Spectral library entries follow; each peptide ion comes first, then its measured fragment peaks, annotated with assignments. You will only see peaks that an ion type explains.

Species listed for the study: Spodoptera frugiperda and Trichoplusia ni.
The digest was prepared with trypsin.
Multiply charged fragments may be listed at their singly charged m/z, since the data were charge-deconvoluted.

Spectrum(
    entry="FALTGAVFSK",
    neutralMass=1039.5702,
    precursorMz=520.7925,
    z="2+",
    mzs=np.array([120.081,129.103,130.086,147.113,157.134,185.129,187.144,191.118,215.139,216.135,219.113,228.134,230.114,234.145,268.166,286.176,329.182,332.197,343.198,363.206,375.204,381.214,433.245,480.282,490.267,551.320,608.341,642.363,691.378,709.389,804.464,822.473,875.500,893.511]),
    intensities=np.array([644,21,11,38,28,16,56,579,73,22,632,36,54,125,19,17,75,64,47,20,17,337,39,111,18,64,564,16,45,999,158,911,95,370]),
    assignment=["F immonium","y1-18","y1-17","y1","int AL-28","int AL","int LT-28","a2","int LT","y2-18","b2","int GAV","int TGA","y2","int ALT-18","int ALT","int TGAV","b3","int ALTG","y3-18","int GAVF","y3","b4","y4","b5","y5","y6","b7-18","y7-18","y7","y8-18","y8","y9-18","y9"]
)
ID confidence: 99%

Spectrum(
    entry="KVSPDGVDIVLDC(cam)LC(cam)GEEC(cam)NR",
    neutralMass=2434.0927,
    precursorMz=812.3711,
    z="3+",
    mzs=np.array([133.043,175.119,201.123,213.158,229.118,246.127,272.137,274.122,276.064,289.162,315.201,328.187,347.103,369.177,389.149,449.194,462.668,476.145,484.203,505.778,560.220,578.237,683.372,707.278,746.297,747.271,764.298,798.404,883.486,893.468,906.319,907.303,911.485,924.328,982.553,1010.553,1037.409,1123.639,1197.438,1238.663,1312.466,1398.682,1425.563]),
    intensities=np.array([112,53,28,15,51,54,16,20,53,51,20,51,18,50,61,142,23,20,67,22,36,176,63,116,27,43,711,366,27,19,48,72,437,999,19,473,298,72,166,168,429,28,131]),
    assignment=["C(cam) immonium","y1","int DI-28","int IV","int DI","int C(cam)L-28","y2-17","int C(cam)L","int DC(cam)","y2","b3","int VDI","int C(cam)GE","int PDGV","int LDC(cam)","y3","y7(2+)","int C(cam)GEE","int PDGVD","b10(2+)","y4-18","y4","b7","y5","y6-18","y6-17","y6","b8","a9","b9-18","y7-18","y7-17","b9","y7","a10","b10","y8","b11","y9","b12","y10","b13","y11"]
)
ID confidence: 99%